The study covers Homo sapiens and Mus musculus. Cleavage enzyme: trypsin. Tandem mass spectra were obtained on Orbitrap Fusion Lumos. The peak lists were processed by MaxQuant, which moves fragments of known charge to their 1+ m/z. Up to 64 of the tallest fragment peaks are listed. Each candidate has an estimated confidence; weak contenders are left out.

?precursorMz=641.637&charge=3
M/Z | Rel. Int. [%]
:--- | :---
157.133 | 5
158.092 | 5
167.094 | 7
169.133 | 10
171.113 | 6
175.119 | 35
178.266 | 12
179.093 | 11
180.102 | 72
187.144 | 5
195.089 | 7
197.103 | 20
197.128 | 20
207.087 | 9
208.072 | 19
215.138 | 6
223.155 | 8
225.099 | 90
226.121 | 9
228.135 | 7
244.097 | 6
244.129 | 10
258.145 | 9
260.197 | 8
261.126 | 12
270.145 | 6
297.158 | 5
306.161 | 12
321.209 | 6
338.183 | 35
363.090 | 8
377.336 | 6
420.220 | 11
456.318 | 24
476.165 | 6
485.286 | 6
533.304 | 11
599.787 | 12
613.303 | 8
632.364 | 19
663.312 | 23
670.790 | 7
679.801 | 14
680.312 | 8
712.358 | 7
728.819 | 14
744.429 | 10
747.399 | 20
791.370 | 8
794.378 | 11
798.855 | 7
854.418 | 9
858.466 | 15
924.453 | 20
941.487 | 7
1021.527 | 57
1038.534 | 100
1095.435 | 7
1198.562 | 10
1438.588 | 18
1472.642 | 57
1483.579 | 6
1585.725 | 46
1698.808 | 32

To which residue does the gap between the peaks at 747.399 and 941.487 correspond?
Taking the difference yields 194.088, in agreement with histidine (H) with carbamidomethylation, residue mass 194.080.

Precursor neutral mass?
1921.889 Da, the result of (m/z minus 1.00728) times 3.

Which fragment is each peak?
y1-NH3 (158.092); y1 (175.119); a2 (197.103); b2-H2O (207.087); b2 (225.099); int LN (228.135); int LSG (258.145); b3 (338.183); y4 (420.220); y5 (533.304); y10 2+ (599.787); y11-H2O 2+ (670.790); y11 2+ (679.801); y7 (747.399); y8-NH3 (924.453); y8 (941.487); y9 (1038.534); y10 (1198.562); y12 (1472.642); y13 (1585.725); y14 (1698.808)

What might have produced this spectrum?
1. SHLLNC[+57.0215]C[+57.0215]PH[+57.0215]DVLSGTR	90%

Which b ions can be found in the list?
b2 and b3.

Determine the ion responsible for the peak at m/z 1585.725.
m/z 1585.725 represents y13, namely the last 13 residues (LNCCPHDVLSGTR), charge 1+.

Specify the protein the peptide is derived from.
Putative RNA-binding protein Luc7-like 2 (LUC7L2, Q9Y383, Homo sapiens), residues 38 to 53 (other genes whose proteins hold it: 1).

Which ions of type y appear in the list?
y1, y4, y5, y7, y8, y9, y10, y11, y12, y13 and y14.